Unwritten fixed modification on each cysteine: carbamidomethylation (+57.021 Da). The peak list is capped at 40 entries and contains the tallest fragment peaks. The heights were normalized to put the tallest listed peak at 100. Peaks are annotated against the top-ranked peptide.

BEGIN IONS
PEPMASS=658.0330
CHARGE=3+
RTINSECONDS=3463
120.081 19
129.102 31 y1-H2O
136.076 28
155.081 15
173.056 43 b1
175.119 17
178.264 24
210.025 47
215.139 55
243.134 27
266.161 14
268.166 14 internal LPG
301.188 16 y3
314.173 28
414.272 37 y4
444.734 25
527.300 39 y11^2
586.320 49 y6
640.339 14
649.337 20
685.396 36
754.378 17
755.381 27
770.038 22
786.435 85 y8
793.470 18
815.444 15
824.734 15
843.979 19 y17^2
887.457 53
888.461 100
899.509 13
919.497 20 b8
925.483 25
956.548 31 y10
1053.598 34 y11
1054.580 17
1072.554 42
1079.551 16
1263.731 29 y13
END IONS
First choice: [+43.0058]-EIGTHKPLPGITVGDIGPK
Probability: 80%
Other possibilities: EIGTHK[+43.0058]PLPGITVGDIGPK 5%; anything else 15%

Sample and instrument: Taxonomy: Mus musculus. Sample details: material: kidney; time: adult; extract: 80S ribosome (monosome) proteins. Cleavage enzyme: trypsin. Mass spectrometer Orbitrap Fusion Lumos, fragmentation HCD.